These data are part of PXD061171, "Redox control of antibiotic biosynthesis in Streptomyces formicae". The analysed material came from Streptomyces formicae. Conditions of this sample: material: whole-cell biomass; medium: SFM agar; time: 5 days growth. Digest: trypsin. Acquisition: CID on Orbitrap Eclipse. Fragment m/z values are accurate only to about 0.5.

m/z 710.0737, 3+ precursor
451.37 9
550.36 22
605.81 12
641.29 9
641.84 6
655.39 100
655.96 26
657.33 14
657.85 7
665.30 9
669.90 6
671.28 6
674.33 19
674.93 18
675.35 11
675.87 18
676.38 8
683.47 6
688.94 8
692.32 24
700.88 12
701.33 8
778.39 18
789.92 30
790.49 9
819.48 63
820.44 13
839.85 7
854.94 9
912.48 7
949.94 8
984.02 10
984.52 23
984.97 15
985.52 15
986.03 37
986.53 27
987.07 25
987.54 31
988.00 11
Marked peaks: [(451.37, "y1"), (550.36, "y2"), (605.81, "b5^2"), (655.39, "b6^2"), (665.30, "y3"), (778.39, "b4"), (789.92, "b9^2"), (819.48, "y5"), (820.44, "y5+i"), (839.85, "b10^2"), (854.94, "y10^2")]
What it could be:
1. [+304.2071]-DNEDK[+304.2071]VPGDVK[+304.2071] [99%]
Modifications: a TMTpro tag on the N-terminus, a TMTpro tag on K5 and a TMTpro tag on K11
Elemental formula: C74[13C]21H157N17[15N]6O30
Calculated monoisotopic mass: 2127.1993 Da
Precursor mass error: -0.0 ppm
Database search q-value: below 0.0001
Protein match: Chaperone protein DnaK (dnaK, A0A291QBS4)
Location: 523-533
Protein's organism: Streptomyces formicae
Order not shown by the fragments: N2-D4, P7-G8